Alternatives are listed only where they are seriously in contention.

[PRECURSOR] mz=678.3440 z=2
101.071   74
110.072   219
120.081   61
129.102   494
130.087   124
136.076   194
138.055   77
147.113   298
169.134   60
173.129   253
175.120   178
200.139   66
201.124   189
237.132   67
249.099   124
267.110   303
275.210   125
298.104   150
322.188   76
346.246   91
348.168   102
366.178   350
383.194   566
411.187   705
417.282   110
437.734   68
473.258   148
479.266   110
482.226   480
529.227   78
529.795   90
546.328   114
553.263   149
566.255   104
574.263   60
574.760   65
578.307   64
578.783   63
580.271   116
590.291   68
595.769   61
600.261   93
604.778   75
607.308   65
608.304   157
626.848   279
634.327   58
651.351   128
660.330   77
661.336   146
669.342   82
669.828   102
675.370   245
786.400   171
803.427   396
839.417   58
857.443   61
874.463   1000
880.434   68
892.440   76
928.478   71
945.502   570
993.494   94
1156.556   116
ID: (-18.01)-EADLAAQEEAAKK
Posterior probability: 0.75
Runners-up: something unlisted, 0.25
Precursor neutral mass: 1354.673 Da
Annotation:
| m/z | ion |
|---|---|
| 101.071 | immonium Q |
| 129.102 | y1-H2O+ |
| 130.087 | y1-NH3+ |
| 147.113 | y1+ |
| 200.139 | internal AK |
| 275.210 | y2+ |
| 298.104 | b3+ |
| 346.246 | y3+ |
| 383.194 | a4+ |
| 411.187 | b4+ |
| 417.282 | y4+ |
| 437.734 | y8++ |
| 473.258 | y9++ |
| 482.226 | b5+ |
| 529.795 | y10++ |
| 546.328 | y5+ |
| 553.263 | b6+ |
| 578.307 | y11-H2O++ |
| 669.342 | precursor-H2O++ |
| 669.828 | precursor-NH3++ |
| 675.370 | y6+ |
| 786.400 | y7-NH3+ |
| 803.427 | y7+ |
| 857.443 | y8-NH3+ |
| 874.463 | y8+ |
| 928.478 | y9-NH3+ |
| 945.502 | y9+ |

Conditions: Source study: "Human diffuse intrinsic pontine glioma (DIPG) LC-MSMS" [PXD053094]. Sample species: Homo sapiens. Recorded for this sample: material: anti-Flag immunoprecipitate from whole-cell lysate; extract: Flag affinity pull-down, SDS-PAGE gel bands. Peptides were generated by digestion with trypsin. These are HCD spectra acquired on Q Exactive HF.